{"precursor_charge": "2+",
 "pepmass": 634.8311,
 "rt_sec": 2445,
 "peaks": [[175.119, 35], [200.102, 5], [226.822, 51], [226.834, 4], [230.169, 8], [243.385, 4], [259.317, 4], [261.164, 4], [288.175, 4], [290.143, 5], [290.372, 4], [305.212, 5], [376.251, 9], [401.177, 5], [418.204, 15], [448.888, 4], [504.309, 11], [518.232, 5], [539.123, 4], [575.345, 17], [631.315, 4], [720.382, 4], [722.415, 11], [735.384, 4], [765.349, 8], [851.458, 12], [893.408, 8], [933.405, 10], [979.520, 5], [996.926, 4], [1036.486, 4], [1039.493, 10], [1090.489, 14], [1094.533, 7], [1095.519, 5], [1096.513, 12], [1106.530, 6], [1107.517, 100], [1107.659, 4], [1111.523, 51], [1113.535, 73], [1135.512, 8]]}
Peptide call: [TMTpro]-AQAFEQDR [near certain]
Monoisotopic mass: 1267.6482 Da
Precursor error: -0.4 ppm
Explained intensity: 27%
Cleavages seen: 7 of 7
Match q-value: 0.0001
Neutral mass: 1267.648 Da
Order not shown by the fragments: none
Labelled peaks: 175.119 -> y1, 290.143 -> y2, 418.204 -> y3, 765.349 -> y6, 893.408 -> y7, 376.251 -> b1, 504.309 -> b2, 575.345 -> b3, 722.415 -> b4, 851.458 -> b5, 979.520 -> b6, 1094.533 -> b7, 401.177 -> y3-NH3, 305.212 -> intact tag

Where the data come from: Peptides were generated by digestion with trypsin. Data acquired on Orbitrap Fusion Lumos.